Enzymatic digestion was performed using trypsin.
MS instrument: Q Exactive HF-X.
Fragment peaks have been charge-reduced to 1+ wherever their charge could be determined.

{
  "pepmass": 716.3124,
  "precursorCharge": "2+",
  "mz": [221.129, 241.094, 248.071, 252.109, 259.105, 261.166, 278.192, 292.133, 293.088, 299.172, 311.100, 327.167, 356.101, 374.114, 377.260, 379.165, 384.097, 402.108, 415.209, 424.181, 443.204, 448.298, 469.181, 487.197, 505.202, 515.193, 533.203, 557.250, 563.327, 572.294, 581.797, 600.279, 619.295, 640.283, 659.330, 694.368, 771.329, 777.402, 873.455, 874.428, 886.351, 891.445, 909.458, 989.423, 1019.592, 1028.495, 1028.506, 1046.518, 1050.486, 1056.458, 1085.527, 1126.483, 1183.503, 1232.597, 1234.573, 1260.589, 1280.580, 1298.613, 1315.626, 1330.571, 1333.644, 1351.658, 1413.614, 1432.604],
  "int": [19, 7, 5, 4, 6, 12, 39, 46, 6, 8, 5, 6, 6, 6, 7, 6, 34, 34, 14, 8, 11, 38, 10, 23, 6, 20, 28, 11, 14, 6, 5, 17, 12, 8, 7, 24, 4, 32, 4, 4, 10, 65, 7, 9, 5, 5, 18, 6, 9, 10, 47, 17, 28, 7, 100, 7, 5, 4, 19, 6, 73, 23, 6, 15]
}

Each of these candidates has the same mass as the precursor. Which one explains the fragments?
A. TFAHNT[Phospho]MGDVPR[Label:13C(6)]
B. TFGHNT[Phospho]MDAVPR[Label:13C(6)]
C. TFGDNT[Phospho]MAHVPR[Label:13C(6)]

Option B. b and y ions matched: 4 for A, 11 for B and 5 for C.

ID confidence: very high
Ions assigned: 278.192 -> y(2) | 377.260 -> y(3) | 448.298 -> y(4) | 563.327 -> y(5) | 694.368 -> y(6) | 989.423 -> y(8) | 1126.483 -> y(9) | 1183.503 -> y(10) | 1330.571 -> y(11) | 443.204 -> b(4) | 557.250 -> b(5) | 261.166 -> y(2)-17 | 777.402 -> y(7)-98 | 891.445 -> y(8)-98 | 1028.506 -> y(9)-98 | 1085.527 -> y(10)-98 | 1232.597 -> y(11)-98 | 640.283 -> b(6)-98 | 771.329 -> b(7)-98 | 886.351 -> b(8)-98 | 1056.458 -> b(10)-98 | 221.129 -> a(2) | 415.209 -> a(4) | 252.109 -> internal-HN